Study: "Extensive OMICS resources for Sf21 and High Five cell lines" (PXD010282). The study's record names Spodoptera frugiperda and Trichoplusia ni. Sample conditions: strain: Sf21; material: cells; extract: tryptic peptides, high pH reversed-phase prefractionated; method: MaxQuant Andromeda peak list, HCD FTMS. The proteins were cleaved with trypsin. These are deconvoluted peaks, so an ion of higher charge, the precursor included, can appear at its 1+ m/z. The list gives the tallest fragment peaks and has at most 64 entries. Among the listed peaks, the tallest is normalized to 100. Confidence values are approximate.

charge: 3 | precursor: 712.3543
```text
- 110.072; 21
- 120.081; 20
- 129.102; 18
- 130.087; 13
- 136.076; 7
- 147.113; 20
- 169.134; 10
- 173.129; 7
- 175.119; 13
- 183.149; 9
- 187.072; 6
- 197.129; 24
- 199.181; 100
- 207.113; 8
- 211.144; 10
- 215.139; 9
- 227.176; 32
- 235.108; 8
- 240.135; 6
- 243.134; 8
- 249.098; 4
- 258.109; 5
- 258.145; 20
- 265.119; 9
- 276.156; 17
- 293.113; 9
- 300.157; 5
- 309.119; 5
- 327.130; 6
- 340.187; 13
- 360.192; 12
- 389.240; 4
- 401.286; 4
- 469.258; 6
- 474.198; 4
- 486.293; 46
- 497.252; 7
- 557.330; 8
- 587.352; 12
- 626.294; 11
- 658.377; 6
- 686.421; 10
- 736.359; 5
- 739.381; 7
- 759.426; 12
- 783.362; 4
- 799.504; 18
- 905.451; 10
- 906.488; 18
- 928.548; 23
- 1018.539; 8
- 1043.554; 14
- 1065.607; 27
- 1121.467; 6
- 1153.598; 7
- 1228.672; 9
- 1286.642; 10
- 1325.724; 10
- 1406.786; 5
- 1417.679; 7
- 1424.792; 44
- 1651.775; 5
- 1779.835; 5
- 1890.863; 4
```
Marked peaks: 147.113 -> y(1); 276.156 -> y(2); 389.240 -> y(3); 486.293 -> y(4); 557.330 -> y(5); 658.377 -> y(6); 759.426 -> y(7); 906.488 -> y(8); 1043.554 -> y(9); 1286.642 -> y(11); 1417.679 -> y(12); 1651.775 -> y(14); 1779.835 -> y(16); 227.176 -> b(2); 129.102 -> y(1)-H2O; 130.087 -> y(1)-NH3; 258.145 -> y(2)-H2O; 1153.598 -> y(10)-H2O; 1890.863 -> y(17)-H2O; 199.181 -> a(2); 183.149 -> PL-CO internal; 187.072 -> EG internal; 207.113 -> SF-CO internal; 211.144 -> PL internal; 215.139 -> LE-CO internal; 235.108 -> SF internal; 243.134 -> LE internal; 258.109 -> EGA internal; 300.157 -> LEG internal; 340.187 -> PLE internal; 110.072 -> imm H; 120.081 -> imm F
Proposed sequence: LLEGASFMDQHFTTAPLEK
Chance of being right: 0.99
Other contenders: none in contention
Modifications: none
Elemental formula: C96H147N23O30S
Monoisotopic mass: 2134.0405 Da
Explained intensity: 59%
Precursor neutral mass: 2134.041 Da
Order not shown by the fragments: G4-A5, S6-F7, D9-Q10